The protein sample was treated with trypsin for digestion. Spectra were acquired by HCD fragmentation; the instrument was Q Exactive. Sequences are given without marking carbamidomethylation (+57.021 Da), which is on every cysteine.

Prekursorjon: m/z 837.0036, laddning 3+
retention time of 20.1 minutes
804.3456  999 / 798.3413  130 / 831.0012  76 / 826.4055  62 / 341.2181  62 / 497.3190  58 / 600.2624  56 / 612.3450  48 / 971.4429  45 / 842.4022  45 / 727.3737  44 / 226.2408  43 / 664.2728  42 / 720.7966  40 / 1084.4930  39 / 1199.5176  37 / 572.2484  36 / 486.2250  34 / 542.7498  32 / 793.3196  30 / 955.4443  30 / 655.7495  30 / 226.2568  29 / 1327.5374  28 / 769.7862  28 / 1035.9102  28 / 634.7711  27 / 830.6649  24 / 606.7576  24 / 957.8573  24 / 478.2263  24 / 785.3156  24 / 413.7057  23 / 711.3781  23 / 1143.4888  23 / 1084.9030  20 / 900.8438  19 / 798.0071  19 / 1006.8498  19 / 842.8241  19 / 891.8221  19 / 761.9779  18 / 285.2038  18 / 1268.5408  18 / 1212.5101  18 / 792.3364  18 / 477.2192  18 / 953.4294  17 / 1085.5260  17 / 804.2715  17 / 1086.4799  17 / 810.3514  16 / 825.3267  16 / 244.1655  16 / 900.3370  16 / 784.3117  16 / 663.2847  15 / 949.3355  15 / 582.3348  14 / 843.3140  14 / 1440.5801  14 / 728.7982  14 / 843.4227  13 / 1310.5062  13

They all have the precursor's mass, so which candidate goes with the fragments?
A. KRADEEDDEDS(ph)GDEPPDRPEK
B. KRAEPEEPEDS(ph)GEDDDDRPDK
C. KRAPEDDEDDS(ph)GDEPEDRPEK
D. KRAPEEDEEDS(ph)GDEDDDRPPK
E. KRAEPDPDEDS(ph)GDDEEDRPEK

Chosen: D (KRAPEEDEEDS(ph)GDEDDDRPPK). Ion types: b and y; matched: 1 for A, 4 for B, 2 for C, 28 for D and 2 for E.

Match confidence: confident
Explained peaks: y2+ (244.1655) | y3+ (341.2181) | y4+ (497.3190) | y5+ (612.3450) | y6+ (727.3737) | y7+ (842.4022) | y8+ (971.4429) | y8++ (486.2250) | y9+ (1086.4799) | y10+ (1143.4888) | y10++ (572.2484) | y11++ (655.7495) | b2+ (285.2038) | b5+ (582.3348) | b6+ (711.3781) | b7+ (826.4055) | b7++ (413.7057) | b8+ (955.4443) | b8++ (478.2263) | b9+ (1084.4930) | b9++ (542.7498) | b10+ (1199.5176) | b10++ (600.2624) | b13++ (769.7862) | b15++ (891.8221) | b16++ (949.3355) | b17++ (1006.8498) | b18++ (1084.9030) | y8-H2O+ (953.4294) | y8-H2O++ (477.2192) | y11-H3PO4+ (1212.5101) | y11-H3PO4++ (606.7576) | y12-H3PO4+ (1327.5374) | y12-H3PO4++ (664.2728) | y13-H3PO4++ (728.7982) | y14-H3PO4++ (793.3196) | b11-H3PO4+ (1268.5408) | b11-H3PO4++ (634.7711) | b12-H3PO4++ (663.2847) | b13-H3PO4+ (1440.5801) | b13-H3PO4++ (720.7966) | b14-H3PO4++ (785.3156) | b15-H3PO4++ (842.8241) | b16-H3PO4++ (900.3370) | b17-H3PO4++ (957.8573) | b18-H3PO4++ (1035.9102) | precursor-H3PO4+++ (804.3456) | precursor-H2O+++ (831.0012) | b16-H3PO4++ 13C (900.8438)